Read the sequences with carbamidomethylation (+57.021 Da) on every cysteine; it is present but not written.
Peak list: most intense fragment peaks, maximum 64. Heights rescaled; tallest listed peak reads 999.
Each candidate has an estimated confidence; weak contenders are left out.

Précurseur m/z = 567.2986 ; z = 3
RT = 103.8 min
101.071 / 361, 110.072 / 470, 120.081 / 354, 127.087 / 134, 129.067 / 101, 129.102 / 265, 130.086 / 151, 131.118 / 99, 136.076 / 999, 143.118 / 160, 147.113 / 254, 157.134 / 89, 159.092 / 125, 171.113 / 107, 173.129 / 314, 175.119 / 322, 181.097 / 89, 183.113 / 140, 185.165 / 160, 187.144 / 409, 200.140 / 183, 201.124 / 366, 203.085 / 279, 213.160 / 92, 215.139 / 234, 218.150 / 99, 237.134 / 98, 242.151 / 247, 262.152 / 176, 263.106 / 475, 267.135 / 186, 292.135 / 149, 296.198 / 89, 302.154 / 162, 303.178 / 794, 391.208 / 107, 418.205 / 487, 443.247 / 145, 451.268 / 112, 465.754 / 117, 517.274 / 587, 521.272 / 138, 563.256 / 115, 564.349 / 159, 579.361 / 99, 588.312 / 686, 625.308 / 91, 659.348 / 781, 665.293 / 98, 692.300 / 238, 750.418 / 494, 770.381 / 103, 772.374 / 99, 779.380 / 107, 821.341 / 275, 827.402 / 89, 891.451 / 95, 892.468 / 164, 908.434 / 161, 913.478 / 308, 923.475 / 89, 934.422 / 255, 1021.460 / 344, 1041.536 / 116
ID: TLVHLGEYQAAVDGAR (99%)
Explained intensity: 57%
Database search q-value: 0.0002
Observed mass: 1698.874 Da
Termini: one end was not made by the enzyme
Stretches of unproven order: T1-L2, V3-H4, G6-E7, G14-A15
Peaks accounted for:
101.071 / 361 = imm(Q), 110.072 / 470 = imm(H), 120.081 / 354 = unassigned, 127.087 / 134 = unassigned, 129.067 / 101 = internal GA, 129.102 / 265 = unassigned, 130.086 / 151 = unassigned, 131.118 / 99 = unassigned, 136.076 / 999 = imm(Y), 143.118 / 160 = internal LG-28, 147.113 / 254 = unassigned, 157.134 / 89 = unassigned, 159.092 / 125 = unassigned, 171.113 / 107 = internal LG, 173.129 / 314 = unassigned, 175.119 / 322 = y(1), 181.097 / 89 = unassigned, 183.113 / 140 = unassigned, 185.165 / 160 = internal LV-28, 187.144 / 409 = a(2), 200.140 / 183 = unassigned, 201.124 / 366 = unassigned, 203.085 / 279 = unassigned, 213.160 / 92 = internal LV, 215.139 / 234 = b(2), 218.150 / 99 = unassigned, 237.134 / 98 = internal VH, 242.151 / 247 = internal AAV, 262.152 / 176 = unassigned, 263.106 / 475 = unassigned, 267.135 / 186 = unassigned, 292.135 / 149 = unassigned, 296.198 / 89 = b(3)-18, 302.154 / 162 = unassigned, 303.178 / 794 = y(3), 391.208 / 107 = unassigned, 418.205 / 487 = y(4), 443.247 / 145 = unassigned, 451.268 / 112 = b(4), 465.754 / 117 = unassigned, 517.274 / 587 = y(5), 521.272 / 138 = b(9)^2+, 563.256 / 115 = unassigned, 564.349 / 159 = b(5), 579.361 / 99 = unassigned, 588.312 / 686 = y(6), 625.308 / 91 = y(12)^2+, 659.348 / 781 = y(7), 665.293 / 98 = unassigned, 692.300 / 238 = unassigned, 750.418 / 494 = b(7), 770.381 / 103 = y(8)-17, 772.374 / 99 = unassigned, 779.380 / 107 = unassigned, 821.341 / 275 = unassigned, 827.402 / 89 = unassigned, 891.451 / 95 = unassigned, 892.468 / 164 = unassigned, 908.434 / 161 = unassigned, 913.478 / 308 = b(8), 923.475 / 89 = unassigned, 934.422 / 255 = unassigned, 1021.460 / 344 = unassigned, 1041.536 / 116 = b(9)

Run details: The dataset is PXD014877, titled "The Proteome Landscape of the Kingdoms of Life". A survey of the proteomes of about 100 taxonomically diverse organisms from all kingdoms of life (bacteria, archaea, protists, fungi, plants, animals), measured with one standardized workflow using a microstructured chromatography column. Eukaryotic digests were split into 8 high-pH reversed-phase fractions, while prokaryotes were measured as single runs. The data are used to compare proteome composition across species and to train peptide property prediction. Conditions of this sample: organism: Gallus gallus; fraction: high-pH fraction 7. The digesting enzyme was trypsin. Instrument: Q Exactive, HCD.